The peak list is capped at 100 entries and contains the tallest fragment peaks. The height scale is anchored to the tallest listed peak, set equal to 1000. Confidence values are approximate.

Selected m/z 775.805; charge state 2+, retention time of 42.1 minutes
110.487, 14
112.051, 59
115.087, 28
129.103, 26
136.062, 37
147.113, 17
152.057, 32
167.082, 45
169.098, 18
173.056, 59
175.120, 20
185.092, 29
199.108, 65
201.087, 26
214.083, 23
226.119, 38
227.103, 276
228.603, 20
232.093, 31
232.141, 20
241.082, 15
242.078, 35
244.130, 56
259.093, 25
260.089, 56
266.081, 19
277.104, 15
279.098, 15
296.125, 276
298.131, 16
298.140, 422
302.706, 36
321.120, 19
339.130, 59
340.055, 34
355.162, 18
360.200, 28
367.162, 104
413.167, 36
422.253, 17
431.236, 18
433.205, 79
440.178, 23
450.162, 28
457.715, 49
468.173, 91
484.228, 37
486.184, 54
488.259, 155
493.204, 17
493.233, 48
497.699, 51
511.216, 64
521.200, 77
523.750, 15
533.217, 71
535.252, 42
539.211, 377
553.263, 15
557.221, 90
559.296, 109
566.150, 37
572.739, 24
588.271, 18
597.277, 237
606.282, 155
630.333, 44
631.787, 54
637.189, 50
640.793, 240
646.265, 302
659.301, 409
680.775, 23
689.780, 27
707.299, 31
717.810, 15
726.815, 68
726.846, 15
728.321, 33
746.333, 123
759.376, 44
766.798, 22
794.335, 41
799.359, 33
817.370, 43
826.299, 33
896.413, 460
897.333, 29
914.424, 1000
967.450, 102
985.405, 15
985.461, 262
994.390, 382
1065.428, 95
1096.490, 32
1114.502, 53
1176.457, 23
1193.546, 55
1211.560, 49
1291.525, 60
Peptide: DGSPEAPAS[+79.9663]PEREE
Assignment confidence: highly likely
Monoisotopic mass: 1549.5934 Da
Explained intensity: 56%
Protein match: Microtubule-associated protein 2 (MAP2, P11137)
Taxon: Homo sapiens
Specificity: one end was not made by the enzyme
Order not shown by the fragments: D1-G2, P4-E5, P10-E11
Annotation: 277.104 y2, 433.205 y3, 659.301 y5, 826.299 y6, 897.333 y7, 994.390 y8, 497.699 y8++, 1065.428 y9, 533.217 y9++, 1291.525 y11, 646.265 y11++, 689.780 y12++, 173.056 b2, 260.089 b3, 486.184 b5, 557.221 b6, 259.093 y2-H2O, 728.321 y6-H3PO4, 799.359 y7-H3PO4, 896.413 y8-H3PO4, 967.450 y9-H3PO4, 484.228 y9-H3PO4++, 1096.490 y10-H3PO4, 1176.457 y10-H2O, 1193.546 y11-H3PO4, 597.277 y11-H3PO4++, 640.793 y12-H3PO4++, 680.775 y12-H2O++, 242.078 b3-H2O, 339.130 b4-H2O, 468.173 b5-H2O, 539.211 b6-H2O, 707.299 b8-H2O, 794.335 b9-H3PO4, 232.093 a3, 726.815 p-H3PO4++, 766.798 p-H2O++, 167.082 int(SP-H2O), 169.098 int(AP), 185.092 int(SP), 199.108 int(PE-CO), 201.087 int(EA), 227.103 int(PE), 298.140 int(PEA)

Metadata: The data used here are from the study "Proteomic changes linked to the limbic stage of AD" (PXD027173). Organism: Homo sapiens. Postmortem brain regions affected in the limbic stage of Alzheimer's disease (Braak III-IV) were compared with control brains by global proteomics, acetylation stoichiometry and phosphoproteomics. The regions are total hippocampus, CA1, entorhinal cortex and perirhinal cortex. Only 7 runs are deposited here, all from Alzheimer's disease tissue, mostly phosphoproteome runs. Conditions of this sample: material: brain tissue, hippocampal formation; clinical group: Alzheimer's disease (Braak stage III-IV); extract: Fe(III)-IMAC phosphopeptide enrichment. The proteins underwent trypsin digestion. Instrument used: Q Exactive HF. Fragmentation used: HCD.